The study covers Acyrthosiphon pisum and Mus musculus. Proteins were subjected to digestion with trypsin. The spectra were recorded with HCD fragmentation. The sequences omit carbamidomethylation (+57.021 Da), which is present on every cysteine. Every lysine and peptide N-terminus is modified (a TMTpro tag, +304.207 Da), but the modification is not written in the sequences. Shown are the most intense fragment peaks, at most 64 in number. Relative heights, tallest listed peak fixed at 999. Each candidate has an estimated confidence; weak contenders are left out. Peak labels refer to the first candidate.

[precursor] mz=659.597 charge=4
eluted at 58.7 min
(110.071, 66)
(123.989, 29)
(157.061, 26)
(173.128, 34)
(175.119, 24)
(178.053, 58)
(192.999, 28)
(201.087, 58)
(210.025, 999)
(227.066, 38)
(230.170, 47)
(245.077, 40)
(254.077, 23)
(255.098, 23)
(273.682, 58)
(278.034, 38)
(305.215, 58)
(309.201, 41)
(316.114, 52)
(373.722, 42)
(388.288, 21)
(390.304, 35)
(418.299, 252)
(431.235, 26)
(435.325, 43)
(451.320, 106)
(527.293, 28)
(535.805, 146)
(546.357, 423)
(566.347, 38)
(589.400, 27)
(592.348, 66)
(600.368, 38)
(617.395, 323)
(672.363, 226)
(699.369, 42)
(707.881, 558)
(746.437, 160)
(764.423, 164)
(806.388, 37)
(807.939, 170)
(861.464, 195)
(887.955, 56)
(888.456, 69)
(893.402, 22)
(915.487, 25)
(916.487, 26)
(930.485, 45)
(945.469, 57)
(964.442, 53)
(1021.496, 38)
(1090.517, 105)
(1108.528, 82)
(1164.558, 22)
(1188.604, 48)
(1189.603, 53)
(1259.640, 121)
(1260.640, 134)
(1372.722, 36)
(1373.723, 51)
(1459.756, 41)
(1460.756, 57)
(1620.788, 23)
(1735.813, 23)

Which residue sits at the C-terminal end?
The residue is lysine (K).

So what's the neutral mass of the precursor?
2634.359 Da [(m/z − 1.00728) × 4].

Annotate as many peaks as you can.
707.881 = y9++, 546.357 = b2, 617.395 = b3, 418.299 = b1, 672.363 = y8++, 861.464 = b5, 807.939 = y11++, 764.423 = y10++, 746.437 = b4, 535.805 = y6++, 451.320 = y1, 1090.517 = b7-H2O, 1108.528 = b7, 888.456 = y12++ isotope, 110.071 = imm H, 592.348 = y7++, 201.087 = internal AE, 305.215 = cleaved tag, 945.469 = y13++, 887.955 = y12++, 316.114 = internal AED, 699.369 = y9-NH3++, 245.077 = internal ED, 227.066 = internal ED-H2O, 600.368 = b3-NH3, 1021.496 = b6, 566.347 = y2, 390.304 = a1, 527.293 = y6-NH3++, 589.400 = a3

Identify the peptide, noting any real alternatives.
LQAEDCSIACLPRNHDK
Confidence in the match: high, 99%
Lower-ranked matches: none in contention

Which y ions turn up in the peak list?
y1, y2, y6, y7, y8, y9, y10, y11, y12 and y13.

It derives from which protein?
Receptor-type tyrosine-protein phosphatase kappa (Ptprk, P35822, Mus musculus), residues 1205 to 1221.